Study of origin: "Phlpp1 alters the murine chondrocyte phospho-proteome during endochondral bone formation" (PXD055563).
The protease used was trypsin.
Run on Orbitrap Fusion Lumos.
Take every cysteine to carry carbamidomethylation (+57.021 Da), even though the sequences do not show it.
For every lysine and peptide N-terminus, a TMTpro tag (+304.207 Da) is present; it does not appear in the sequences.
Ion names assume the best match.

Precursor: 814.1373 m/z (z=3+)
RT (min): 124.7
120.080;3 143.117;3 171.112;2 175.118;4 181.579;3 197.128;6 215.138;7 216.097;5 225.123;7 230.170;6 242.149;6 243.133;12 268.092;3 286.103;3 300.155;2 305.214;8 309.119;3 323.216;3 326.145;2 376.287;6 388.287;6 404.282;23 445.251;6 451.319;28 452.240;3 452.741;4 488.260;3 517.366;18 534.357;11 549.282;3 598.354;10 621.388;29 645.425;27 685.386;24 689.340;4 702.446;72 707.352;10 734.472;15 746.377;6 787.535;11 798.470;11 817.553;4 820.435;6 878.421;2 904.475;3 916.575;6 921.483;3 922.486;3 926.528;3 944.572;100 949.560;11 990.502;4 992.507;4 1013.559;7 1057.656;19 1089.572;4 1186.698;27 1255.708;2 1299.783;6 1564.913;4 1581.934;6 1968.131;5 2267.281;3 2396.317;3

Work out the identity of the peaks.
451.319 = y1 +K; 598.354 = y2 +M[+15.9949]; 685.386 = y3 +S; 798.470 = y4 +L; 926.528 = y5 +Q; 1013.559 = y6 +S; 404.282 = b1 +V; 517.366 = b2 +L; 645.425 = b3 +Q; 702.446 = b4 +G; 944.572 = b6 +LE; 1057.656 = b7 +I; 1186.698 = b8 +E; 1299.783 = b9 +L; 534.357 = y2-CH4SO; 621.388 = y3-CH4SO; 734.472 = y4-CH4SO; 949.560 = y6-CH4SO; 376.287 = a1; 916.575 = a6; 143.117 = internal GL-CO; 171.112 = internal GL; 215.138 = internal LE-CO; 216.097 = internal QS; 225.123 = internal LE-H2O; 242.149 = internal LQ; 243.133 = internal LE; 300.155 = internal GLE; 305.214 = tag ion

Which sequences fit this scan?
1) VLQGLEIELQSQLSM[+15.9949]K [confident]

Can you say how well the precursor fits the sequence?
The deviation from the calculated m/z of 814.1374 is -0.1 ppm.